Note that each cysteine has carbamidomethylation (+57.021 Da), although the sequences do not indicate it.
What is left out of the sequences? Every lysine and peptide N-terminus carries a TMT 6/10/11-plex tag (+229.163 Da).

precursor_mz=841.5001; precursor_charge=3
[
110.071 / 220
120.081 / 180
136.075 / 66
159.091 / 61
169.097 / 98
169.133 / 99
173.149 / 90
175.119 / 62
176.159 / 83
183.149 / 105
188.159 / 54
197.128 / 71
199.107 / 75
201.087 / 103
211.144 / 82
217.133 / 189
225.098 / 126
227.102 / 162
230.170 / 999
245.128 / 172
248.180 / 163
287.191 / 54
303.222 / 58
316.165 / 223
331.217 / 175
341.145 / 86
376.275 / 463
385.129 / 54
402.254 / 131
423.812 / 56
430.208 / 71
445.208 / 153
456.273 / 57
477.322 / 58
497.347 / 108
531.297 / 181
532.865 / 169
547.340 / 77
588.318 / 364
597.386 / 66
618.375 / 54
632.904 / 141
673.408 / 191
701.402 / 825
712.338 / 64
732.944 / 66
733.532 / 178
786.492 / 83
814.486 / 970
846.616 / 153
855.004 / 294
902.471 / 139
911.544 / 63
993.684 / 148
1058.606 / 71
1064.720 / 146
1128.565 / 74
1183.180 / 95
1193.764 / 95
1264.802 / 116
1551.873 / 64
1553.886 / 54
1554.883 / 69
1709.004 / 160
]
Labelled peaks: {"120.081": "immonium F", "183.149": "int(LP-CO)", "201.087": "int(AE)", "211.144": "int(LP)", "217.133": "int(PF-CO)", "230.170": "tag ion", "245.128": "int(PF)", "303.222": "a1", "316.165": "int(PFA)", "331.217": "b1", "376.275": "y1", "402.254": "b2", "423.812": "y3^2", "445.208": "int(PFAE)", "497.347": "y4^2", "531.297": "b3", "532.865": "y5^2", "588.318": "b4", "597.386": "y6^2", "632.904": "y7^2", "673.408": "a5", "701.402": "b5", "732.944": "y9^2", "733.532": "y2", "786.492": "a6", "814.486": "b6", "846.616": "y3", "855.004": "y11^2", "911.544": "b7", "993.684": "y4", "1058.606": "b8", "1064.720": "y5", "1193.764": "y6", "1264.802": "y7", "1709.004": "y11"}
Leading candidate: TAEGLLPFAEAEAFLKK
Match probability: 99%
Chemical formula: C110[13C]12H195N22[15N]3O31
Calculated mass: 2521.4764 Da
Error: +0.8 ppm
Bonds covered: 15 of 16
Protein's organism: Mus musculus

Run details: The origin of the sample is Mus musculus. Protease used: trypsin. The mass spectrometer used was Q Exactive, with HCD as the fragmentation method.